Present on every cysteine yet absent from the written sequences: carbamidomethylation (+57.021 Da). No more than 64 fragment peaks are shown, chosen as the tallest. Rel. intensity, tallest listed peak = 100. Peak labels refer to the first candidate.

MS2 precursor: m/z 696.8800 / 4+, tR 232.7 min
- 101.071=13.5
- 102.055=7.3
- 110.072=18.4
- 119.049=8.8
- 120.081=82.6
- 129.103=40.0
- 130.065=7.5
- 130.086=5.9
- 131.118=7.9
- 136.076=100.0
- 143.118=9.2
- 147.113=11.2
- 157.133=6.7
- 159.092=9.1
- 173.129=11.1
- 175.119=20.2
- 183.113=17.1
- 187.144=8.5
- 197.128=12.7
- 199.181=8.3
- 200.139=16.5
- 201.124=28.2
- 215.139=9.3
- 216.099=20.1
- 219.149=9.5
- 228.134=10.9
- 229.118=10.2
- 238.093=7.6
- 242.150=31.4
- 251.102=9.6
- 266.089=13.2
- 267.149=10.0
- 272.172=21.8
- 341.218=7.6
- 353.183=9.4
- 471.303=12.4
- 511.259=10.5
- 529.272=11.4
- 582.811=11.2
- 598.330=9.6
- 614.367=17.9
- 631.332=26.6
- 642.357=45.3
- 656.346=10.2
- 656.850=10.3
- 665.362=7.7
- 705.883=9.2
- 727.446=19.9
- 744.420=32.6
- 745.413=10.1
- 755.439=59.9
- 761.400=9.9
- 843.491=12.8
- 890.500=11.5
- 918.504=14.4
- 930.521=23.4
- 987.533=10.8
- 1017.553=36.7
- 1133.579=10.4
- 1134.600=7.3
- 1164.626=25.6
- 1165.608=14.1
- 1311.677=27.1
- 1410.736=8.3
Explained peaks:
- immonium Q, 101.07
- immonium F, 120.08
- immonium Y, 136.08
- int(VT-28), 173.13
- y1, 175.12
- int(VT-18), 183.11
- int(TL-28), 187.14
- int(TL-18), 197.13
- int(AK), 200.14
- int(VT), 201.12
- int(TL), 215.14
- int(SQ), 216.10
- int(QV), 228.13
- int(QL), 242.15
- int(YS), 251.10
- y2, 272.17
- int(LQV), 341.22
- y4, 471.30
- b5-18, 511.26
- b5, 529.27
- y10^2, 582.81
- y5, 631.33
- b6, 642.36
- y11^2, 656.35
- y11^2 isotope, 656.85
- y12^2, 705.88
- a7, 727.45
- y6, 744.42
- b7, 755.44
- y13-17^2, 761.40
- y7, 843.49
- b8, 918.50
- y8, 930.52
- b9-18, 987.53
- y9, 1017.55
- b10, 1133.58
- y10, 1164.63
- y11, 1311.68
- y12, 1410.74
Sequences that fit:
1) GRDVTLLYSQLQVFFSSVLCAKPR: very strong
Modifications: only the fixed ones
Intensity explained: 76%
Bond coverage: 16 of 23
Protein match: tRNA (cytidine(32)/guanosine(34)-2'-O)-methyltransferase (FTSJ1, Q9UET6)
Protein positions: 160-183

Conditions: Sample species: Homo sapiens. Sample details: material: primary fibroblasts; treatment: untreated control; extract: cytoplasmic fraction; method: LC-MS/MS data-dependent, Q Exactive, label-free. Proteolysis: trypsin. Dissociation method: HCD.